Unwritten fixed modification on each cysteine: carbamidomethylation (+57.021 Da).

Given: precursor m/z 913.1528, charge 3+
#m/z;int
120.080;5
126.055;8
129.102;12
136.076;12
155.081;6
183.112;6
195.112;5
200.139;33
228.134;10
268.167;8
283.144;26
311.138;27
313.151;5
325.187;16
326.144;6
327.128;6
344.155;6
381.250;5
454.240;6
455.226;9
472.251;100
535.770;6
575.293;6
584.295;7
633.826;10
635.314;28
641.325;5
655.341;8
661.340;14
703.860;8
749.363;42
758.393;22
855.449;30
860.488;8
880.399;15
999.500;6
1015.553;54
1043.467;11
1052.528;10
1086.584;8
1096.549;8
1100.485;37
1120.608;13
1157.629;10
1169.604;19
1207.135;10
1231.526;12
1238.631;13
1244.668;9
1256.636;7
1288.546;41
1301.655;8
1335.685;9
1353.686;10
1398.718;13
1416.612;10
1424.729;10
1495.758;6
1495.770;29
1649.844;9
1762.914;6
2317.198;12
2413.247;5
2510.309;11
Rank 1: NLPPPLGGAAGHPGSAVSAAPGILYPGGNK (0.90)
Modified residues: none; Error: +0.7 ppm; Matched intensity: 38%; Backbone bonds with an ion: 8 of 29; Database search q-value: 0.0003; Order taken from the database: N1-L2, P4-V17, P21-L24, P26-K30
Ion assignments: 472.251 y5; 1015.553 y10; 200.139 a2; 635.314 y6; 325.187 b3; 129.102 y1-H2O; 136.076 immonium Y; 2510.309 y28; 1207.135 y27++; 228.134 b2; 1157.629 y12; 1244.668 y13; 455.226 y5-NH3; 1086.584 y11; 268.167 int PLG; 326.144 int PGGN; 313.151 int PGSA; 2413.247 y27; 381.250 int PGIL

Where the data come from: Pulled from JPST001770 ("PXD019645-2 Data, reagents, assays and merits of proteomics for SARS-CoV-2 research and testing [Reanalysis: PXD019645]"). The peptides come from proteins digested with trypsin. What were the spectra measured on? Orbitrap Fusion Lumos.